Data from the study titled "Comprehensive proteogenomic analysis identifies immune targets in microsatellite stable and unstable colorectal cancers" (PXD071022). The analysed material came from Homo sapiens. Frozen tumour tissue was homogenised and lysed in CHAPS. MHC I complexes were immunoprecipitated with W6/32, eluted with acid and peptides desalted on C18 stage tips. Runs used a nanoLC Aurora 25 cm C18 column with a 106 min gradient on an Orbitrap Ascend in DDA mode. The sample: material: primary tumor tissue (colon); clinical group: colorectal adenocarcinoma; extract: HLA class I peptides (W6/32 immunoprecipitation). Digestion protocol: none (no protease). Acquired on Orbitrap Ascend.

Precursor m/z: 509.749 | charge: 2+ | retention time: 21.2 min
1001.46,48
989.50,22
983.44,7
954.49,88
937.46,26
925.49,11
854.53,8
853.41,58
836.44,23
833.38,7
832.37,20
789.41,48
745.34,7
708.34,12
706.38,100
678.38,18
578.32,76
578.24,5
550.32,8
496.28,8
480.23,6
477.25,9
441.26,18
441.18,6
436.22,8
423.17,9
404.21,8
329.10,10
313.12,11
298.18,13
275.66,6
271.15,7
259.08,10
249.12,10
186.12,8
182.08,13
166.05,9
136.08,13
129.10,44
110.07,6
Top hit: NRVAHQM[Oxidation]F - high, 99%
Theoretical neutral mass: 1017.4814 Da
Intensity explained: 40%
Backbone bonds with an ion: 5 of 7
Fragment matches: {"immonium H": 110.07, "y(2)-CH4SO": 249.12, "b(2)": 271.15, "y(2)": 313.12, "y(3)-H2O": 423.17, "y(3)": 441.18, "b(4)": 441.26, "a(5)": 550.32, "y(4)": 578.24, "b(5)": 578.32, "a(6)": 678.38, "b(6)": 706.38, "b(7)": 853.41}